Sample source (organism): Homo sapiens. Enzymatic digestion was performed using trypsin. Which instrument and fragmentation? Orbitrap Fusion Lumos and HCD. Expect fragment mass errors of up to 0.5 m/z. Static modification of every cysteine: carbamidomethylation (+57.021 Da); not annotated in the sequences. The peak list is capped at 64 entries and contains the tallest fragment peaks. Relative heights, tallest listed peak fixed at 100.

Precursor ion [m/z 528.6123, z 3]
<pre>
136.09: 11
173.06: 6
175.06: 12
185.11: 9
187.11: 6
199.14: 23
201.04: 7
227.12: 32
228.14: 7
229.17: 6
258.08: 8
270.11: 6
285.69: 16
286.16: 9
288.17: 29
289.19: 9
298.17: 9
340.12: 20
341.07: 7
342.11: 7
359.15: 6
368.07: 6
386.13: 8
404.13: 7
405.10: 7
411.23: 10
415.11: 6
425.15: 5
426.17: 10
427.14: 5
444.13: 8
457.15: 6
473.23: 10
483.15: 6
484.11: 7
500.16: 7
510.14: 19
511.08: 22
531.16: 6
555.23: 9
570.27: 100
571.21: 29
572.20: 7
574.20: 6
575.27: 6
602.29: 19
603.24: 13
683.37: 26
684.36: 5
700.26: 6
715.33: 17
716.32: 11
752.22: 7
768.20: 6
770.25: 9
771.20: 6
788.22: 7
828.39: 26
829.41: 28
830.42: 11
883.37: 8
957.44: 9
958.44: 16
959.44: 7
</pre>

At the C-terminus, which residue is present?
Arginine, i.e. R.

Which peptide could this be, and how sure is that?
EWQEQSIIPNLAR (0.99)

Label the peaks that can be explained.
175.06 is y1, 285.69 is y5^2, 288.17 is a2, 298.17 is b2-H2O, 359.15 is y3, 426.17 is b3-H2O, 444.13 is b3, 473.23 is y4, 555.23 is b4-H2O, 570.27 is y5, 571.21 is y5+i, 683.37 is y6, 684.36 is y6+i, 770.25 is b6-H2O, 788.22 is b6

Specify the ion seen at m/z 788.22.
m/z 788.22 corresponds to b6, i.e. the first 6 residues (EWQEQS), charge 1+.

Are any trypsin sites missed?
None present.